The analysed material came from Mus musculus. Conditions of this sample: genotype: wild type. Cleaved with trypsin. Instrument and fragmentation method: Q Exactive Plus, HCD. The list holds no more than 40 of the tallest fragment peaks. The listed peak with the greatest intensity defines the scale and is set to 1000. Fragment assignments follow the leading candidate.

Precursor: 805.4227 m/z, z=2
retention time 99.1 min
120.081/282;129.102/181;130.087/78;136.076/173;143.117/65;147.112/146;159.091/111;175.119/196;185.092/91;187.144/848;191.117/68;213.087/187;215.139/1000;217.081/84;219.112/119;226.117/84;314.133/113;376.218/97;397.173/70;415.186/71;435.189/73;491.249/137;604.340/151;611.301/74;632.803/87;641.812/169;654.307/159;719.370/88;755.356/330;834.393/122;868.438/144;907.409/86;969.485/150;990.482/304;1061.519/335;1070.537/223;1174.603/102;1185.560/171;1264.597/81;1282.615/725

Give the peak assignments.
y1 at 147.112; y3 at 376.218; y4 at 491.249; y5 at 654.307; y6 at 755.356; y7 at 868.438; y8 at 969.485; y9 at 1070.537; y10 at 1185.560; y11 at 1282.615; y11^2 at 641.812; b2 at 215.139; y1-H2O at 129.102; y1-NH3 at 130.087; y11-H2O at 1264.597; y11-H2O^2 at 632.803; a2 at 187.144; int(PN[Deamidated]-CO) at 185.092; int(PN[Deamidated]) at 213.087; int(N[Deamidated]T) at 217.081; int(PN[Deamidated]T) at 314.133; imm(Y) at 136.076

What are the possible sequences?
TLLPN[Deamidated]TTLTYDTQK
Confidence: 99%
Also possible: n/a

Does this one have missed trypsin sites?
No site was missed.

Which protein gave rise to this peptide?
Glutamate receptor ionotropic, kainate 2 (Grik2, P39087), residues 69 to 82.

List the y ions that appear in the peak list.
y1, y3, y4, y5, y6, y7, y8, y9, y10 and y11.

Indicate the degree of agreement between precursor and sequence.
The calculated m/z equals 805.4196; accordingly, the error equals +3.8 ppm.